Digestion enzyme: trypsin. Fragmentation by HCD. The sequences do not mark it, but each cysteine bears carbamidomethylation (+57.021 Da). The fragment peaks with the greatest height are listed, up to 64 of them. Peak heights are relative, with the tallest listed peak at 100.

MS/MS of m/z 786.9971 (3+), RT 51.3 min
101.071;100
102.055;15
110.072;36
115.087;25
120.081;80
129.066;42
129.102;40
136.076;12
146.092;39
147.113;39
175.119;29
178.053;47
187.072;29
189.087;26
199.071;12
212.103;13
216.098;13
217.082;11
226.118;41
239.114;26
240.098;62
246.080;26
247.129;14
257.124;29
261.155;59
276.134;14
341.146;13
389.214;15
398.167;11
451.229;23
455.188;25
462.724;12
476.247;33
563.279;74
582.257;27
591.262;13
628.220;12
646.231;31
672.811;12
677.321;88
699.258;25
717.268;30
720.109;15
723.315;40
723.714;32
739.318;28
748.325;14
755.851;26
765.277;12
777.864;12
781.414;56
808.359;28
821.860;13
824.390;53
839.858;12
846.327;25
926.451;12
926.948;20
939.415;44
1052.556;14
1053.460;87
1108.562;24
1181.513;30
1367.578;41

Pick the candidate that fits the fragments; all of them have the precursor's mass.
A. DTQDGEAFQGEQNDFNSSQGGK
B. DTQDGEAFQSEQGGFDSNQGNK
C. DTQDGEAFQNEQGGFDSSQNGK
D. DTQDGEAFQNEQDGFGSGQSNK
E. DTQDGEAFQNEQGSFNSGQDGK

A. Compare the matched b and y ions: 17 for A, 8 for B, 8 for C, 11 for D and 9 for E.

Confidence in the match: 99%
Ion assignments:
ion	m/z
y1	147.113
y3	261.155
y4	389.214
y5	476.247
y6	563.279
y7	677.321
y8	824.390
y9	939.415
y10	1053.460
y11	1181.513
y11++	591.262
y13	1367.578
y14++	748.325
y15++	821.860
b2	217.082
b6	646.231
b7	717.268
y1-H2O	129.102
y11-H2O++	582.257
y14-H2O++	739.318
b2-H2O	199.071
b6-H2O	628.220
b7-H2O	699.258
b8-H2O	846.327
a2	189.087
internal-GE	187.072
internal-SQ	216.098
internal-FQ	276.134
imm Q	101.071
imm E	102.055
imm F	120.081